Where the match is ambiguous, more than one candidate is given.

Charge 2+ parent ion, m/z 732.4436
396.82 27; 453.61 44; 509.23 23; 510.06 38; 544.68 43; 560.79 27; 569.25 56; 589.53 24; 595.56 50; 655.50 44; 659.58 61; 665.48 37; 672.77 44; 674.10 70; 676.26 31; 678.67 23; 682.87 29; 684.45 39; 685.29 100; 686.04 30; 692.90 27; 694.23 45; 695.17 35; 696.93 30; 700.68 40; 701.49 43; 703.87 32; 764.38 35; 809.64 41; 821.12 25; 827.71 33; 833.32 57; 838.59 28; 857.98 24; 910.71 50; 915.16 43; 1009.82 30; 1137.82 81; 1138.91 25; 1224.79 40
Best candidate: VARQVTHLLSLAR [very high, 99%]
Elemental formula: C64H114N22O17; Theoretical neutral mass: 1462.8732 Da; Precursor mass error: -0.4 ppm; Protein match: DNA repair and recombination protein RadB (radB, A0A6C0UUY7); Organism: Haloferax volcanii; Residues the ladder does not order: A2-R3, H7-L9, S10-R13
Peak annotations: y(7) at 809.64 | y(8) at 910.71 | y(9) at 1009.82 | y(10) at 1137.82 | y(12)++ at 682.87 | b(6) at 655.50 | b(9)++ at 510.06 | y(10) 13C at 1138.91

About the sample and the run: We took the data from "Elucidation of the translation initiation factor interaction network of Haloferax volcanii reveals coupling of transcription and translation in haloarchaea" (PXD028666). The sample was obtained from Haloferax volcanii. Sample details: material: cytoplasmic extract, nickel affinity eluate; extract: His6-tag co-affinity isolation, tryptic digest. Protein cleavage by trypsin. MS instrument: LTQ Orbitrap Velos | fragmentation: CID. Expect fragment mass errors of up to 0.5 m/z.